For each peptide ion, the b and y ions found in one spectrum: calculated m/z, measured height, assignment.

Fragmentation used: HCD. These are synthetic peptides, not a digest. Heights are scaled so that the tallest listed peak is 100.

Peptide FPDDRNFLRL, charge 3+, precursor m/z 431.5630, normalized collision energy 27
409.753 = 4 = y6(2+)
467.267 = 23 = y7(2+)
524.780 = 30 = y8(2+)
573.307 = 100 = y9(2+)

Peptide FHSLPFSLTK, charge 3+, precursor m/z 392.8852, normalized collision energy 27
147.113 = 27 = y1
181.126 = 1 = y3(2+)
224.642 = 5 = y4(2+)
248.160 = 62 = y2
285.135 = 37 = b2
291.655 = 11 = b5(2+)
346.703 = 16 = y6(2+)
361.245 = 21 = y3
372.167 = 32 = b3
448.277 = 100 = y4
485.251 = 63 = b4
582.303 = 17 = b5
595.345 = 36 = y5
692.398 = 6 = y6
729.372 = 5 = b6
816.404 = 1 = b7

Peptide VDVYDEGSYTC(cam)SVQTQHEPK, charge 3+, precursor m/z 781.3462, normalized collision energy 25
187.108 = 7 = y3(2+)
215.103 = 17 = b2
244.166 = 5 = y2
314.171 = 20 = b3
477.234 = 2 = b4
592.261 = 4 = b5
657.809 = 4 = y11(2+)
721.304 = 1 = b6
739.341 = 6 = y12(2+)
782.857 = 9 = y13(2+)
811.367 = 38 = y14(2+)
875.889 = 29 = y15(2+)
933.402 = 85 = y16(2+)
1014.934 = 100 = y17(2+)
1064.468 = 32 = y18(2+)
1121.981 = 21 = y19(2+)
1314.611 = 2 = y11

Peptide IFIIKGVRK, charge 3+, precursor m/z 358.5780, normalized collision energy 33
147.113 = 4 = y1
230.156 = 2 = y4(2+)
261.160 = 34 = b2
294.203 = 17 = y5(2+)
303.214 = 3 = y2
350.745 = 18 = y6(2+)
374.244 = 1 = b3
402.282 = 3 = y3
407.287 = 10 = y7(2+)
459.304 = 100 = y4
480.821 = 12 = y8(2+)
587.399 = 81 = y5
700.483 = 57 = y6
813.567 = 4 = y7

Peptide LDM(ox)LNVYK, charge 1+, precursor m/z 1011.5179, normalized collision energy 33
147.113 = 8 = y1
229.118 = 12 = b2
310.176 = 46 = y2
376.154 = 100 = b3
409.245 = 30 = y3
489.238 = 22 = b4
523.287 = 46 = y4
603.281 = 40 = b5
636.372 = 17 = y5
702.349 = 39 = b6
783.407 = 14 = y6
865.412 = 2 = b7
898.434 = 3 = y7

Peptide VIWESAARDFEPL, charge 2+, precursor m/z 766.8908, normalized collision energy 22
132.102 = 2 = y1
213.160 = 6 = b2
229.155 = 100 = y2
358.197 = 4 = y3
399.239 = 3 = b3
528.282 = 5 = b4
615.314 = 1 = b5
620.293 = 1 = y5
652.817 = 5 = b11(2+)
660.815 = 12 = y11(2+)
686.351 = 2 = b6
701.344 = 4 = b12(2+)
757.388 = 2 = b7
776.394 = 3 = y6
847.431 = 4 = y7
913.489 = 3 = b8
918.468 = 3 = y8
1005.500 = 5 = y9
1028.516 = 2 = b9
1134.543 = 5 = y10
1175.584 = 6 = b10
1304.627 = 52 = b11
1320.622 = 4 = y11